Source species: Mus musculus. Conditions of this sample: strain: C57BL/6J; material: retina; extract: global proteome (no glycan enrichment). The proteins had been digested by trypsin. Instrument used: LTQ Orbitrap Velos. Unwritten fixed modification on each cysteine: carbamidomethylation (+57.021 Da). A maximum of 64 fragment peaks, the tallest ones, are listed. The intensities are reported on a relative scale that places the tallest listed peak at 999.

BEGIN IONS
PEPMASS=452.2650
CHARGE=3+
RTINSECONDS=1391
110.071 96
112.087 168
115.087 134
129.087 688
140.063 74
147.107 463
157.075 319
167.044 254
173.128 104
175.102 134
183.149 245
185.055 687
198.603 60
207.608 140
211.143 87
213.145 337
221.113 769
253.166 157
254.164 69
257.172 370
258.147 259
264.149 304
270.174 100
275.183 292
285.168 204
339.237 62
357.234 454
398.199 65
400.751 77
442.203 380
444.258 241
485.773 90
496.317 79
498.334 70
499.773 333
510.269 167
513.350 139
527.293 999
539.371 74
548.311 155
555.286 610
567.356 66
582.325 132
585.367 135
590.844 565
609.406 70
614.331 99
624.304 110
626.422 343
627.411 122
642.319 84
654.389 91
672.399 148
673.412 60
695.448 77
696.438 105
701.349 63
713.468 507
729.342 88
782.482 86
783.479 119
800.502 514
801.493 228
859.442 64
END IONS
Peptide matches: {"RTD(-h2o)SLSSLRPIK": "about even, 45%", "RT(-h2o)DSLSSLRPIK": "less likely, 25%", "RTDS(-h2o)LSSLRPIK": "less likely, 15%"}
From protein: Beta-crystallin B2 (Crybb2, P62696); Location: 90-101; Organism: Mus musculus; Measured neutral mass: 1353.773 Da
Fragment matches for the first candidate:
* 513.350 = y4
* 626.422 = y5
* 713.468 = y6
* 357.234 = y6++
* 800.502 = y7
* 400.751 = y7++
* 442.203 = b4
* 555.286 = b5
* 642.319 = b6
* 729.342 = b7
* 499.773 = b9++
* 339.237 = y3-H2O
* 496.317 = y4-NH3
* 609.406 = y5-NH3
* 695.448 = y6-H2O
* 696.438 = y6-NH3
* 782.482 = y7-H2O
* 783.479 = y7-NH3
* 590.844 = y11-H2O++
* 624.304 = b6-H2O
* 527.293 = a5
* 444.258 = SSLR internal
* 112.087 = imm. R-NH3